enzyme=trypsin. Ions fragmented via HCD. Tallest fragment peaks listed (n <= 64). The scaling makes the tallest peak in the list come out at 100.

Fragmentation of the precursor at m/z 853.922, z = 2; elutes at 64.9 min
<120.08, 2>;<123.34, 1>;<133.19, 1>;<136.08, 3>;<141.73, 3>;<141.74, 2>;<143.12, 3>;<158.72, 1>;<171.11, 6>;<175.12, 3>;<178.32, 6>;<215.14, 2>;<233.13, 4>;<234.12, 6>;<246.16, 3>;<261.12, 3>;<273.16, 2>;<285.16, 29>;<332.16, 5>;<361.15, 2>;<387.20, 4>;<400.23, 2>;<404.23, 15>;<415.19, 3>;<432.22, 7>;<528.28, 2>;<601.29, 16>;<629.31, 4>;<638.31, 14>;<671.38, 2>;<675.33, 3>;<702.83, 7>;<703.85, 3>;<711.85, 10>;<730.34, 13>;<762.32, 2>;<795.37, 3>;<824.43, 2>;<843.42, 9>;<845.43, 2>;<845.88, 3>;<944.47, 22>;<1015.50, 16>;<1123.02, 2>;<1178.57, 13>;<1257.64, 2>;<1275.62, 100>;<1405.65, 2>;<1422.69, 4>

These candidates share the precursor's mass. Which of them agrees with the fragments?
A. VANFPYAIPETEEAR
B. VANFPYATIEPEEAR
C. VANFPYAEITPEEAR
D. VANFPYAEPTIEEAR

B, VANFPYATIEPEEAR. Matched b and y ion counts: 12 for A, 15 for B, 13 for C and 12 for D.

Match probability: 99%
Labelled peaks:
* 120.08 = F immonium
* 136.08 = Y immonium
* 143.12 = a2+
* 171.11 = b2+
* 175.12 = y1+
* 215.14 = internal-TI
* 233.13 = internal-PY-CO
* 246.16 = y2+
* 261.12 = internal-PY
* 285.16 = b3+
* 332.16 = internal-PYA
* 404.23 = a4+
* 415.19 = b4-NH3+
* 432.22 = b4+
* 601.29 = y5+
* 629.31 = y11-H2O++
* 638.31 = y11++
* 675.33 = internal-PYATIE
* 711.85 = y12++
* 730.34 = y6+
* 843.42 = y7+
* 944.47 = y8+
* 1015.50 = y9+
* 1178.57 = y10+
* 1275.62 = y11+
* 1405.65 = y12-NH3+
* 1422.69 = y12+